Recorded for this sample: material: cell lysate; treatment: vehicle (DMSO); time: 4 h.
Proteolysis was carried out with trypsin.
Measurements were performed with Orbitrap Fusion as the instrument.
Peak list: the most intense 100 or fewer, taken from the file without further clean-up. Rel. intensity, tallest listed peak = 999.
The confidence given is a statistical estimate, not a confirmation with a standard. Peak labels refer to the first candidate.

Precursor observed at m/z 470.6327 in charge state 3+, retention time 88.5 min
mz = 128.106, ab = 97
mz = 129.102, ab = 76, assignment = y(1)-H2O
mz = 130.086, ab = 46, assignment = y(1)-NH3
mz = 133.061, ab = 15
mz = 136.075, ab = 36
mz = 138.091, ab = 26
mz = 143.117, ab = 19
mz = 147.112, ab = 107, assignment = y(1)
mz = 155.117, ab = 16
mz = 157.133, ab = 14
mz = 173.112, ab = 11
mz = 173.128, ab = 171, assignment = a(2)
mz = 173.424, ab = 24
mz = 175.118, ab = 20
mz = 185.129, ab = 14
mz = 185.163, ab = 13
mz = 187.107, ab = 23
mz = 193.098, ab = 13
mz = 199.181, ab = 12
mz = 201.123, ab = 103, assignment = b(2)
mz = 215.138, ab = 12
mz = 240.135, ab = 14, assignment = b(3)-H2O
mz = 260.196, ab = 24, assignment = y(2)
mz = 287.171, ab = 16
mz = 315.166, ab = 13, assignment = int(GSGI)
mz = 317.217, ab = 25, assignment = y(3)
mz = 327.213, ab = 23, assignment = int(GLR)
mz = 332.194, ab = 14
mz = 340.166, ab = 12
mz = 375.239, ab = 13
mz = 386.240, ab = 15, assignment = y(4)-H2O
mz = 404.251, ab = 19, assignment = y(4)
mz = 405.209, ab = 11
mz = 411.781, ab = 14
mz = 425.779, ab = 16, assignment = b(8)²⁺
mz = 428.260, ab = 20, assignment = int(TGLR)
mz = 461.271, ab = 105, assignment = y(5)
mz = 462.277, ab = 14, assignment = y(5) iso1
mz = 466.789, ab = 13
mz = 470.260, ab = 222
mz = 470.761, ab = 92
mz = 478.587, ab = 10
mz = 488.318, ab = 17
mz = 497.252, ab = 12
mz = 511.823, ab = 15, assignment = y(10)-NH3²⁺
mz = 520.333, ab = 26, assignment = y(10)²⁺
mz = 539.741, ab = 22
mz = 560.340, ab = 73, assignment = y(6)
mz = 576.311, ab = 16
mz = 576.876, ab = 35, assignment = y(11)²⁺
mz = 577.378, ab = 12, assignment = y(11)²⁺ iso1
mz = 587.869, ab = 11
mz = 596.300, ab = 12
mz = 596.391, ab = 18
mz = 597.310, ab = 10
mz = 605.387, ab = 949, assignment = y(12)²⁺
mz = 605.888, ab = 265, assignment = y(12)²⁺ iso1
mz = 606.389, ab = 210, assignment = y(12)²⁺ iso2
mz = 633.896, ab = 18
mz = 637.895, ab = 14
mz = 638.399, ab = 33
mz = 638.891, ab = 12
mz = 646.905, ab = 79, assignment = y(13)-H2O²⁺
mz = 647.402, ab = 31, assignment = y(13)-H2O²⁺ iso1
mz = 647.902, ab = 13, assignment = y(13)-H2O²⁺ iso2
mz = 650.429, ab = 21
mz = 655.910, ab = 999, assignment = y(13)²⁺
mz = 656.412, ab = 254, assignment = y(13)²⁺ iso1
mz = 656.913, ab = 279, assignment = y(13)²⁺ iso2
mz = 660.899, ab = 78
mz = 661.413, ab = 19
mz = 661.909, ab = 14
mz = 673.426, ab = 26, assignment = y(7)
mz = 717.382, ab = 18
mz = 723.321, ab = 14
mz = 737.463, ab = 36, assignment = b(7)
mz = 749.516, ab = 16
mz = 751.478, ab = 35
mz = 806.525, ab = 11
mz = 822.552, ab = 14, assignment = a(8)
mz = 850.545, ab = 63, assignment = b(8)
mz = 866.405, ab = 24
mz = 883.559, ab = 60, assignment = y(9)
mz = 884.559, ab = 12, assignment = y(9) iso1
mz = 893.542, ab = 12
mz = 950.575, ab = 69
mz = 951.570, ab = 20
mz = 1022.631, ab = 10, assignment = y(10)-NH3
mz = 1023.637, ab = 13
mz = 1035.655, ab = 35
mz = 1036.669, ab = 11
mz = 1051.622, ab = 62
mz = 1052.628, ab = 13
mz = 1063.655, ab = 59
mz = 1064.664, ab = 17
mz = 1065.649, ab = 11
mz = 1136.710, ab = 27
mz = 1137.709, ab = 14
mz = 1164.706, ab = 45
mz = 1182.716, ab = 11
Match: VTGLRPLLVGSGIK (0.99)
PTMs: none
Monoisotopic mass: 1408.8766 Da
Explained intensity: 72%
Bonds covered: 12 of 13
Taxon: [Clostridium] asparagiforme
Measured neutral mass: 1408.876 Da
Residues whose order the peaks leave open: P6-L7